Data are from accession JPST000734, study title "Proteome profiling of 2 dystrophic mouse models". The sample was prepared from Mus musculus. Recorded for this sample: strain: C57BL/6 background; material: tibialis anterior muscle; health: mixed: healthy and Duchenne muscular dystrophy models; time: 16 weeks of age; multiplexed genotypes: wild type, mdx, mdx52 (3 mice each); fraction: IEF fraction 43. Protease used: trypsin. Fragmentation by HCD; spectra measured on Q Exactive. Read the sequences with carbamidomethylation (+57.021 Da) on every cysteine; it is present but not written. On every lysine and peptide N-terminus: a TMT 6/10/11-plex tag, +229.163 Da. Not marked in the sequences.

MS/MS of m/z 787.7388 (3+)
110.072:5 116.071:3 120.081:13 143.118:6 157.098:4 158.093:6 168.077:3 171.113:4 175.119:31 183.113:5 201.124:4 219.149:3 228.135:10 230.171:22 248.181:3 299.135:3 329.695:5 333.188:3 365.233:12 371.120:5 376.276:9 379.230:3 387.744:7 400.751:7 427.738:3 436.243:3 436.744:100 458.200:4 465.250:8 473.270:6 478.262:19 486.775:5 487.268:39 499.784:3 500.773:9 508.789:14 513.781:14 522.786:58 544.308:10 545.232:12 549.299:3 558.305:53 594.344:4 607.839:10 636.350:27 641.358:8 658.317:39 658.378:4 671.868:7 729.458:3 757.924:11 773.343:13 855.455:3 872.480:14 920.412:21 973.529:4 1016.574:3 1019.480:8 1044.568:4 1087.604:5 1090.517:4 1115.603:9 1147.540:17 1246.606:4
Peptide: RGTGGVDTAAVGAVFDISN[-17.0265]ADR [70%]; else something unlisted [30%]
Assigned peaks: {"175.119": "y1", "458.200": "y4", "545.232": "y5", "658.317": "y6", "773.343": "y7", "920.412": "y8", "1019.480": "y9", "1090.517": "y10", "1147.540": "y11", "1246.606": "y12", "658.378": "b5", "329.695": "b5²⁺", "379.230": "b6²⁺", "872.480": "b7", "436.744": "b7²⁺", "973.529": "b8", "487.268": "b8²⁺", "1044.568": "b9", "522.786": "b9²⁺", "1115.603": "b10", "558.305": "b10²⁺", "607.839": "b11²⁺", "636.350": "b12²⁺", "671.868": "b13²⁺", "158.093": "y1-NH3", "641.358": "b5-NH3", "855.455": "b7-NH3", "427.738": "b7-H2O²⁺", "478.262": "b8-H2O²⁺", "513.781": "b9-H2O²⁺", "549.299": "b10-H2O²⁺", "1016.574": "a9", "1087.604": "a10", "143.118": "internal-AV-CO", "157.098": "internal-GV", "171.113": "internal-AV", "183.113": "internal-IS-H2O", "201.124": "internal-IS", "228.135": "internal-AVG", "371.120": "internal-SN[-17.0265]AD", "120.081": "F immonium", "230.171": "whole tag"}